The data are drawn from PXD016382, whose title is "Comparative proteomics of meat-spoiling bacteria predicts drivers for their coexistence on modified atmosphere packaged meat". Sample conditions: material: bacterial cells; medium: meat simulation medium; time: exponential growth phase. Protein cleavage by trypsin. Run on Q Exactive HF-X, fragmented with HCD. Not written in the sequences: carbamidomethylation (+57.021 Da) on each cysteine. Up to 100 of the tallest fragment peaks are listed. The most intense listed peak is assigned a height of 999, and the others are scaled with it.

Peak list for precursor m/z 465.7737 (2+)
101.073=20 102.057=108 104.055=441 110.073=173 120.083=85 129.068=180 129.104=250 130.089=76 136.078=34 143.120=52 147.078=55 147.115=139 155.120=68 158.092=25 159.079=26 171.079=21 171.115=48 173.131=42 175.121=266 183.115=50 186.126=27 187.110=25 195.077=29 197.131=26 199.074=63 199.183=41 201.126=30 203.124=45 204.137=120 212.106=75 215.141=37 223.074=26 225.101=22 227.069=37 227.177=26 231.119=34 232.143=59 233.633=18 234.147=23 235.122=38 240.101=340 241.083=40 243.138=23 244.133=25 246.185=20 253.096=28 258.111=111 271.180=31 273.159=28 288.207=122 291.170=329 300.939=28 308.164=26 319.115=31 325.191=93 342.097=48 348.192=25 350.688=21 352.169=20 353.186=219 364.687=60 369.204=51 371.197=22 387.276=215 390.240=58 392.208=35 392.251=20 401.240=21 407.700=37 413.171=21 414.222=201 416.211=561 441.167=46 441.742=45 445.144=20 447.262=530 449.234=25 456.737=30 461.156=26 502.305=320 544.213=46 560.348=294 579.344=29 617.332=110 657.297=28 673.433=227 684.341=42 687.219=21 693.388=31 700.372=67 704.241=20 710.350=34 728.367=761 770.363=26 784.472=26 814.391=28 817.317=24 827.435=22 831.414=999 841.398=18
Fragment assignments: y1 147.115, y2 204.137, y3 291.170, y4 390.240, y5 447.262, y6 560.348, y7 673.433, b2 258.111, b3 371.197, y1-H2O 129.104, y1-NH3 130.089, y2-H2O 186.126, y2-NH3 187.110, y3-H2O 273.159, y8-NH3 784.472, b2-H2O 240.101, b2-NH3 241.083, b3-H2O 353.186, a1 102.057, int(GVS) 244.133, imm Q 101.073
ID: EQLLGVSGK
Conf.: 0.99
PTMs: none
Molecular formula: C40H71N11O14
Theoretical neutral mass: 929.5182 Da
Error: +15.7 ppm
Share of listed intensity explained: 31%
Backbone bonds with an ion: 7 of 8
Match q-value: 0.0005
From protein: Putative competence-damage inducible protein (cinA, A0A7Z8G3Z2)